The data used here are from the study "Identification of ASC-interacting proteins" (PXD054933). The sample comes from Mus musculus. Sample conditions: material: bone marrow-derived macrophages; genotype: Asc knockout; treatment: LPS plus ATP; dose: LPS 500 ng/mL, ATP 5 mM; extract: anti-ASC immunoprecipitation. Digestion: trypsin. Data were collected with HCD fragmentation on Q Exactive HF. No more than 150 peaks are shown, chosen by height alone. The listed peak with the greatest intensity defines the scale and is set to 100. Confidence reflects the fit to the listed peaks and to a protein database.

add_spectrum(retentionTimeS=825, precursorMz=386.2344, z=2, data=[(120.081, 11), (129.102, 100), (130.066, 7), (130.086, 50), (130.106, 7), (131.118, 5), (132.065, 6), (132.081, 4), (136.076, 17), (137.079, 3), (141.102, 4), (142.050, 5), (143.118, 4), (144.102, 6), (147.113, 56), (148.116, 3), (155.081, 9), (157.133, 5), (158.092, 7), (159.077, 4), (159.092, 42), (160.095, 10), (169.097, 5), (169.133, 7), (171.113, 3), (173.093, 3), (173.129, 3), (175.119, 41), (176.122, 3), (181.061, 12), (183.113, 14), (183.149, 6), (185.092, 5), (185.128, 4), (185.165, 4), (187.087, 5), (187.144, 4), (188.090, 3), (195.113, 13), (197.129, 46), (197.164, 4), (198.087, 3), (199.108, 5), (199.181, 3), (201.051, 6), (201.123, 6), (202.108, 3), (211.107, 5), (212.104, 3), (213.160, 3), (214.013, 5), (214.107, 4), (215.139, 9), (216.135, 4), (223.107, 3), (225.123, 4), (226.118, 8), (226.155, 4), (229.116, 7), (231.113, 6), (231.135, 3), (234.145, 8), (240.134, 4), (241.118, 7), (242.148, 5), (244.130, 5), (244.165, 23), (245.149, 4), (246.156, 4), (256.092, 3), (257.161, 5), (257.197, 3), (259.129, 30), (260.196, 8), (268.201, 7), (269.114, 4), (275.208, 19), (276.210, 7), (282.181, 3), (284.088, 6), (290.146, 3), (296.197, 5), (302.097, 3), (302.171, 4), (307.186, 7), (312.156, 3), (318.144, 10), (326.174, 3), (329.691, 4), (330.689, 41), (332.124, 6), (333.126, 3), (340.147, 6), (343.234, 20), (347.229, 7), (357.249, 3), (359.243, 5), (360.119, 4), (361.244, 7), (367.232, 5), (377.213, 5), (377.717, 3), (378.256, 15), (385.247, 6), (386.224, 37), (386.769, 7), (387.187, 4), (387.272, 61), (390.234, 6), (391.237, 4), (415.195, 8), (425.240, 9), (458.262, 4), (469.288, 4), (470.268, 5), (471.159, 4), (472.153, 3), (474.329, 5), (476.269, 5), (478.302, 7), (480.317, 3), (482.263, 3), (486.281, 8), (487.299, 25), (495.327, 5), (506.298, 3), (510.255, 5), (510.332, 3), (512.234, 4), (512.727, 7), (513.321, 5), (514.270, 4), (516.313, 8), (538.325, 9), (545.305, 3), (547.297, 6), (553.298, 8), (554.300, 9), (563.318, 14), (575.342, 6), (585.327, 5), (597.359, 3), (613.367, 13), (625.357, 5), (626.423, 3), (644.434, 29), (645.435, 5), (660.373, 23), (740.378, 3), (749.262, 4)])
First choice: VPDISIK - 0.65 or PDVISIK - 0.10
Neutral mass: 770.454 Da
Peak assignments (top candidate): 129.10 [y1-H2O+], 130.09 [y1-NH3+], 130.11 [y1-H2O+ M+1], 147.11 [y1+], 148.12 [y1+ M+1], 169.13 [a2+], 197.13 [b2+], 260.20 [y2+], 312.16 [b3+], 347.23 [y3+], 425.24 [b4+], 575.34 [y5+], 597.36 [a6+], 625.36 [b6+]
Looks chimeric with: LPGYPVK (2+, m/z 387.23): 343.23 [y3+], 506.30 [y4+], 563.32 [y5+], 660.37 [y6+]